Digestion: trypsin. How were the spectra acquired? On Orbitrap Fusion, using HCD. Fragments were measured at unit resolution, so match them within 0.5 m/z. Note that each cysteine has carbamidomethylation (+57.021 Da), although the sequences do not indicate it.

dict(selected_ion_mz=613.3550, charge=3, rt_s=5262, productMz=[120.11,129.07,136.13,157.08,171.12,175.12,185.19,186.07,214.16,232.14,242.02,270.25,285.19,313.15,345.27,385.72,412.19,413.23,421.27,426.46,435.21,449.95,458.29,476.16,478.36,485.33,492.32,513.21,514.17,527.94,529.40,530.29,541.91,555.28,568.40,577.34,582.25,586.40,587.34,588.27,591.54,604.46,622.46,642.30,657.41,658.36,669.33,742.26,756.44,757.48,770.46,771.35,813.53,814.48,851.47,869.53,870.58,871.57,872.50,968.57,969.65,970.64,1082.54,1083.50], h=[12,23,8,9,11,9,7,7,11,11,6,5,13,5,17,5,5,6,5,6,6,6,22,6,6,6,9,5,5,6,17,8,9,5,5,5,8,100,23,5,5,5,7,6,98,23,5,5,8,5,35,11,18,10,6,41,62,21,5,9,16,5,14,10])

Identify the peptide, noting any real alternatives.
KPDGTTGLVVGGVAGALLGR
Est. probability: 99%

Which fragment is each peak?
157.08,y1-H2O
171.12,b3 2+
175.12,y1
214.16,y2-H2O
232.14,y2
313.15,a3
345.27,y3
385.72,b8 2+
458.29,y4
529.40,y5
541.91,b12 2+
568.40,y6-H2O
586.40,y6
587.34,y6 M+1
657.41,y7
658.36,y7 M+1
756.44,y8
757.48,y8 M+1
770.46,b8
771.35,b8 M+1
813.53,y9
814.48,y9 M+1
851.47,b9-H2O
869.53,b9
870.58,y10
871.57,y10 M+1
968.57,b10
969.65,y11
970.64,y11 M+1
1082.54,b12
1083.50,b12 M+1

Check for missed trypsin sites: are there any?
No.

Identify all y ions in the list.
y1, y2, y3, y4, y5, y6, y7, y8, y9, y10 and y11.

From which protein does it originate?
17 kDa surface antigen (N4G62_15530, A0ABU5LU32, Sphingomonas sanguinis), residues 47 to 66 (shared; other genes: 1).

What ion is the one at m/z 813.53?
m/z 813.53 is assigned as y9, that is, the last 9 residues (GVAGALLGR), charge 1+.